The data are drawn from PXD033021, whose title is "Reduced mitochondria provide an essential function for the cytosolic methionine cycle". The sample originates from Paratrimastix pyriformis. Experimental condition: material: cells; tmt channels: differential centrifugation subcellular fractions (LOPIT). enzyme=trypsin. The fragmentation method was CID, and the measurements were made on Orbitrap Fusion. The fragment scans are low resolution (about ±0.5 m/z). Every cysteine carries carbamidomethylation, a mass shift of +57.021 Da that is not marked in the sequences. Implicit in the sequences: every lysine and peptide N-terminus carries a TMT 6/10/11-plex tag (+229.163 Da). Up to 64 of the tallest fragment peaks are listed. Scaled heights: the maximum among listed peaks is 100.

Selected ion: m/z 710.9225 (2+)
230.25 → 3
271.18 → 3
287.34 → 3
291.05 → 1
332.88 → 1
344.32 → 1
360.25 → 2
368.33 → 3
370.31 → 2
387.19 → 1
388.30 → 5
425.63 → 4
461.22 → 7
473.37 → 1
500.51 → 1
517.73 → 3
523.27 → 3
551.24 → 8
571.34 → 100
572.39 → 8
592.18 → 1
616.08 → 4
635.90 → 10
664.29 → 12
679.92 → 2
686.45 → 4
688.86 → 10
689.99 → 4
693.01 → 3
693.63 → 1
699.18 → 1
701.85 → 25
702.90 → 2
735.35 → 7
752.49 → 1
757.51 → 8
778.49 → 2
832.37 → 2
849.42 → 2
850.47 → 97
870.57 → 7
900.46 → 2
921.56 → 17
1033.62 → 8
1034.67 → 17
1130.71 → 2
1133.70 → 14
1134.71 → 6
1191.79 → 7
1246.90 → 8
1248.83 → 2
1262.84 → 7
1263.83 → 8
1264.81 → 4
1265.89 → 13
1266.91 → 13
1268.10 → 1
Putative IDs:
1. GTYLADALVLR - 0.99
Molecular formula: C62[13C]4H110N15[15N]O18; Monoisotopic mass: 1419.8289 Da; Explained intensity: 72%; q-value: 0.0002; Species: Paratrimastix pyriformis; Stretches of unproven order: none
Ion assignments: y5 571.34 | b6 850.47 | precursor-H2O²⁺ 701.85 | b7 921.56 | b8 1034.67 | b9 1133.70 | b4 664.29 | b3 551.24 | y5 iso1 572.39 | b10 1246.90 | y7 757.51 | y9 1033.62 | b5 735.35 | y8 870.57 | b2 388.30 | y6 686.45 | y2-NH3 271.18 | b1 287.34 | a3 523.27 | a2 360.25